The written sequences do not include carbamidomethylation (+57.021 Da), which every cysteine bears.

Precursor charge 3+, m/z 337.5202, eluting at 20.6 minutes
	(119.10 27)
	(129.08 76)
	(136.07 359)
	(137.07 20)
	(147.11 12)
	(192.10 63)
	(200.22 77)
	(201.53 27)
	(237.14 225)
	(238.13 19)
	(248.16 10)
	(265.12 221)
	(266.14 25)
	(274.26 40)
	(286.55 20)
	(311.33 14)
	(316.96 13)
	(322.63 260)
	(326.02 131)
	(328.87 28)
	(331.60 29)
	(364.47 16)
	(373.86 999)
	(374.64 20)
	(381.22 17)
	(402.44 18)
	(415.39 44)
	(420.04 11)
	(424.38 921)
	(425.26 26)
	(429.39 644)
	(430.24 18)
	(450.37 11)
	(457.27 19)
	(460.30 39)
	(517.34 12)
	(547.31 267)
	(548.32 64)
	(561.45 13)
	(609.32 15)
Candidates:
1) YTAKPGAFR [probable]
Calculated monoisotopic mass: 1009.5345 Da
Share of listed intensity explained: 65%
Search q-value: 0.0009
Organism: Mycobacterium tuberculosis
Annotated peaks: Y immonium (136.07), a2+ (237.14), b2+ (265.12), y5++ (274.26), precursor-H2O+++ (331.60), y7++ (373.86), y8-H2O++ (415.39), y8++ (424.38), y5+ (547.31), y5+ isotope (548.32)

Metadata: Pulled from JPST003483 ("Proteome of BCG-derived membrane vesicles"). The sample is from Mycobacterium tuberculosis variant bovis BCG. Recorded for this sample: strain: BCG; material: membrane vesicles; extract: SDS-PAGE in-gel tryptic digest. Proteolysis: trypsin. Acquired on LTQ Orbitrap Velos Pro. MS2 resolution: low (0.5 m/z tolerance).